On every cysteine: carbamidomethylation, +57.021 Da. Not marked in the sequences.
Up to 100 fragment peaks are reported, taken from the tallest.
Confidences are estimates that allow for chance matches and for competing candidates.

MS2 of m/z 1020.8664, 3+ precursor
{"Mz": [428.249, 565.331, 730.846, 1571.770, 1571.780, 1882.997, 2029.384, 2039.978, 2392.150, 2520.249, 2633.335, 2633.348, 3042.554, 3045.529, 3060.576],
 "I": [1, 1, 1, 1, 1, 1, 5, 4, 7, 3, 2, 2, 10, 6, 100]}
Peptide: QSLVLKPETTFIMISGHADIDSAVSCLK
How sure: 0.60
Identified fragments: 428.249 b4, 1882.997 b17, 2392.150 y22, 2520.249 y23, 2633.335 y24, 3060.576 precursor

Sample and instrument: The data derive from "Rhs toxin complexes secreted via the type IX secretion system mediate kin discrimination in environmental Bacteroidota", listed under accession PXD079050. Organism(s): Chryseobacterium nematophagum. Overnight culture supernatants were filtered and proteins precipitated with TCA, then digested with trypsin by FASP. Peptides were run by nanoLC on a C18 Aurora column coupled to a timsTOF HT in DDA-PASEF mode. Experimental condition: material: culture supernatant (secreted proteins); time: overnight culture; extract: TCA precipitation. Proteins were digested with trypsin. These spectra were measured on timsTOF HT.